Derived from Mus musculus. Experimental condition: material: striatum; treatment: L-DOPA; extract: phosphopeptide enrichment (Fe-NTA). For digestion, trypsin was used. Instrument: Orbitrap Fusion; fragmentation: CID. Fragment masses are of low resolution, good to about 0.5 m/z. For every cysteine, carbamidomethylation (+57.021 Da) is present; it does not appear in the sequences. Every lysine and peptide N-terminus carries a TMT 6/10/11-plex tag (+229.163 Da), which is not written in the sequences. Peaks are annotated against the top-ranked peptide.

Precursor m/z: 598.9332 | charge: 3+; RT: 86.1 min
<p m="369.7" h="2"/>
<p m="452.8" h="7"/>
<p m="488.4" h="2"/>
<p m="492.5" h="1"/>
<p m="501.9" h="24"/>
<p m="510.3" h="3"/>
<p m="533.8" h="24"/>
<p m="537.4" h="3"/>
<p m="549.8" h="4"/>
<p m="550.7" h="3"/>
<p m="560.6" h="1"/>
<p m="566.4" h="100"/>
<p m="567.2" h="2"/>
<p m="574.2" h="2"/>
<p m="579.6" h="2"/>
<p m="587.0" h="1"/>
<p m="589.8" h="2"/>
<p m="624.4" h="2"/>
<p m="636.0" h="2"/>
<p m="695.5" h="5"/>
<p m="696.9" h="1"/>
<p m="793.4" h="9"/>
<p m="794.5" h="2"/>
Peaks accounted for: 369.7 (y6(2+)) | 452.8 (y8-98(2+)) | 501.9 (y8(2+)) | 510.3 (y4) | 537.4 (y9(2+)) | 566.4 (parent-98(3+)) | 695.5 (b5-98) | 793.4 (b5) | 794.5 (b5+i)
Call: VPS[+79.9663]EAPS[+79.9663]PMPTHR [0.98]
Modified residues: phosphorylation on S3 and phosphorylation on S7; Chemical formula: C68[13C]4H118N19[15N]O27P2S; Monoisotopic mass: 1793.7776 Da; Precursor mass error: +0.1 ppm; Matched intensity: 77%; Bonds covered: 4 of 12; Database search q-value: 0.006; Protein's organism: Mus musculus; Precursor neutral mass: 1793.778 Da; Stretches of unproven order: V1-E4, P6-S7, P8-M9, P10-R13